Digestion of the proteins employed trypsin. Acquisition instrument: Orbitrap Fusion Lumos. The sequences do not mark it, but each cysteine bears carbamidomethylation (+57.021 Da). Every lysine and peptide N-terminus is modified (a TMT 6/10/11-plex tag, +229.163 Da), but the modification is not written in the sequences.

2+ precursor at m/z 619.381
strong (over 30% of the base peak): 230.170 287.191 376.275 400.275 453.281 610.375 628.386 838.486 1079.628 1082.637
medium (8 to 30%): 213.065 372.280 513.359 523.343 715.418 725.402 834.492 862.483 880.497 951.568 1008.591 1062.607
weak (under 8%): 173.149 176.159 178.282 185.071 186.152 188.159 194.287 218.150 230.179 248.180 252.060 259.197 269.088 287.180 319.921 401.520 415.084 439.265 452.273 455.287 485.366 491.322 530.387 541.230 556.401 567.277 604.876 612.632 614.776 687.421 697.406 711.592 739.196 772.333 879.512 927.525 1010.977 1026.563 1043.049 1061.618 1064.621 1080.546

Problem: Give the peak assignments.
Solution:
m/z 376.275: y(1)
m/z 523.343: y(2)
m/z 610.375: y(3)
m/z 725.402: y(4)
m/z 838.486: y(5)
m/z 951.568: y(6)
m/z 287.191: b(1)
m/z 400.275: b(2)
m/z 513.359: b(3)
m/z 628.386: b(4)
m/z 715.418: b(5)
m/z 862.483: b(6)
m/z 697.406: b(5)-18
m/z 259.197: a(1)
m/z 372.280: a(2)
m/z 485.366: a(3)
m/z 687.421: a(5)
m/z 834.492: a(6)
m/z 230.170: tag ion

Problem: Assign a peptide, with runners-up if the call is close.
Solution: GILDSFK
Confidence in the match: near certain, 99%

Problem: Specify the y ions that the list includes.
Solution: y1, y2, y3, y4, y5 and y6.

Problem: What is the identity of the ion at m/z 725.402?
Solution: The identity of the m/z 725.402 peak is y(4): the last 4 residues (DSFK), charge 1+.

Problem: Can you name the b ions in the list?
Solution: b1, b2, b3, b4, b5 and b6.

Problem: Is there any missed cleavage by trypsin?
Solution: Missed sites: 0.